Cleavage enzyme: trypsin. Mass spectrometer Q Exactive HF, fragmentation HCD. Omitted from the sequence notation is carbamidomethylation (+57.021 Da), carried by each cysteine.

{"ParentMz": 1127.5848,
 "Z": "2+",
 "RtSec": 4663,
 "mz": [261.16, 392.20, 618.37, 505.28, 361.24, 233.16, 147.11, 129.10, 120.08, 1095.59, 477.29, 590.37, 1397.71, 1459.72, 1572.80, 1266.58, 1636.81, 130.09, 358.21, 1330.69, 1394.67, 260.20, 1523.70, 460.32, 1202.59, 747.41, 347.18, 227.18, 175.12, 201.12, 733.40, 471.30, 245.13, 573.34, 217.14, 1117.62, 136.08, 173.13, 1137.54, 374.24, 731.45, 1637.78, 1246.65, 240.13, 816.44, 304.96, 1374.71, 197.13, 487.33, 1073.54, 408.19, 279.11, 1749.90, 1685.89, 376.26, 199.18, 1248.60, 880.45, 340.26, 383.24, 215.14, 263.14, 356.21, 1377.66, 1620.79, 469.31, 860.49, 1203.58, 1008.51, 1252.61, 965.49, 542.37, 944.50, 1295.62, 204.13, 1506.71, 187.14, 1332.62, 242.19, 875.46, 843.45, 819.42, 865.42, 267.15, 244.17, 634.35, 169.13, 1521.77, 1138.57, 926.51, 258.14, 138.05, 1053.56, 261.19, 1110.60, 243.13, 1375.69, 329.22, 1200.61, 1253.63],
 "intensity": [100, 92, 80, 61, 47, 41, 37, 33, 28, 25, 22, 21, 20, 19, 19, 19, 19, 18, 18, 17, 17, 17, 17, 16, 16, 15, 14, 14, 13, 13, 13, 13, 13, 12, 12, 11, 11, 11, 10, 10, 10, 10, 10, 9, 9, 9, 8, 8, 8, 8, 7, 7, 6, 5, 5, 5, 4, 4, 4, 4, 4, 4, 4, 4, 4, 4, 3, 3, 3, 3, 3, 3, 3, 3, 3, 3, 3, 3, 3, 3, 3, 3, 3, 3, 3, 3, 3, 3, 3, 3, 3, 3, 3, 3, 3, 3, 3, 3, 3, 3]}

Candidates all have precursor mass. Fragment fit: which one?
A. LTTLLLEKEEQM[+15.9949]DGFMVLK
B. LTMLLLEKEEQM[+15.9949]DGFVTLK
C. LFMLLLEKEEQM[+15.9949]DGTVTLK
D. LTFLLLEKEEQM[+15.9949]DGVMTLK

C
The b and y ions that match come to 3 for A, 5 for B, 23 for C and 4 for D.

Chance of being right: 99%
Fragment annotation:
120.08  imm. F
129.10  y1-H2O
130.09  y1-NH3
147.11  y1
173.13  int. TV-CO
187.14  int. TL-CO
197.13  int. TL-H2O
199.18  int. LL-CO
201.12  int. TV
215.14  int. TL
217.14  int. ML-CO
227.18  int. LL
233.16  a2
240.13  int. EK-H2O
242.19  y2-H2O
243.13  int. LE
245.13  int. ML
258.14  int. EK
260.20  y2
261.16  b2
279.11  int. FM
340.26  int. LLL
356.21  int. LLE
358.21  int. MLL
361.24  y3
392.20  b3
460.32  y4
471.30  int. MLLL
477.29  a4
505.28  b4
590.37  a5
618.37  b5
731.45  b6
733.40  y7
816.44  y8-CH4SO
860.49  b7
875.46  y15²⁺
880.45  y8
944.50  y9-CH4SO
1008.51  y9
1073.54  y10-CH4SO
1095.59  prec-CH4SO²⁺
1117.62  b9
1137.54  y10
1202.59  y11-CH4SO
1266.58  y11
1330.69  y12-CH4SO
1374.71  b11
1377.66  y12-NH3
1394.67  y12
1459.72  y13-CH4SO
1506.71  y13-NH3
1521.77  b12
1523.70  y13
1572.80  y14-CH4SO
1636.81  b13
1685.89  y15-CH4SO
1749.90  y15